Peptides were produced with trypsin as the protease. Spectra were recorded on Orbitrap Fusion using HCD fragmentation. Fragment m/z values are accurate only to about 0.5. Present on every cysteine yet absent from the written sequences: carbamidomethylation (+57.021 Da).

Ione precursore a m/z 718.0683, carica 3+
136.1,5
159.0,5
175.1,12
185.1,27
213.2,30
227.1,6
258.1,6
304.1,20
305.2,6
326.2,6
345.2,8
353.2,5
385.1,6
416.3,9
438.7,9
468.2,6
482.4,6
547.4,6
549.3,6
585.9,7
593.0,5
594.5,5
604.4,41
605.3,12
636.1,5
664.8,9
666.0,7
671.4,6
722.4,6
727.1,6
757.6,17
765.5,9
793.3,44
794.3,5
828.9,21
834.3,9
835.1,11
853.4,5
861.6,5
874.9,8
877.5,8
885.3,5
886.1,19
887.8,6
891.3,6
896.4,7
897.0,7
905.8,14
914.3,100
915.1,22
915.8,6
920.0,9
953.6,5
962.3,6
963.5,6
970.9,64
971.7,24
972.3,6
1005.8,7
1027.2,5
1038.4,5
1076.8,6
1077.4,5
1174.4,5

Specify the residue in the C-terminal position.
Arginine, symbol R.

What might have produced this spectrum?
VLIGNAAALRPLSPAAFADER
Reliability: 0.99
Also possible: none

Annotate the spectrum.
y1 (175.1), a2 (185.1), b2 (213.2), y2 (304.1), b3 (326.2), y8(2+) (438.7), y14(2+) (757.6), y15(2+) (793.3), y16(2+) (828.9), y18(2+) (914.3), y19(2+) (970.9), y20(2+) (1027.2), b11 (1076.8)